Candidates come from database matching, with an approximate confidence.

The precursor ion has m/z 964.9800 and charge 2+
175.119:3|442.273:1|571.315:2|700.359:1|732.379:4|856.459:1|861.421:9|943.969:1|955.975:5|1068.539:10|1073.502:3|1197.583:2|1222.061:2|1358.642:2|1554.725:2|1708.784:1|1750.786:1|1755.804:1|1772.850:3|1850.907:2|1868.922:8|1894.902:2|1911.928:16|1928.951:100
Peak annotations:
mz,ion
175.119,y(1)
732.379,y(6)
861.421,y(7)
1073.502,y(9)
1358.642,y(11)
442.273,b(1)
571.315,b(2)
700.359,b(3)
856.459,b(4)
1068.539,b(6)
1197.583,b(7)
1554.725,b(10)
955.975,parent-H2O^2
1928.951,parent
Peptide matches:
1) [TMTpro]-HEERPDEHGYISR, confident, 99%
Mods: a TMTpro tag on the N-terminus
Formula: C76[13C]7H126N24[15N]2O27
Monoisotopic mass: 1927.9461 Da
Error: -0.4 ppm
Intensity explained: 80%
Bonds covered: 8 of 12
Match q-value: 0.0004
Taxon: Python bivittatus
Order taken from the database: P5-D6, H8-Y10, I11-S12

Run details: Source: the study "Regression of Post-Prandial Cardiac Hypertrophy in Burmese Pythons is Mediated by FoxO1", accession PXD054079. The sample material stems from Python bivittatus. Protease used: trypsin. MS used: Q Exactive HF-X. Fragment m/z values are singly charged equivalents where a charge could be assigned, and as recorded otherwise.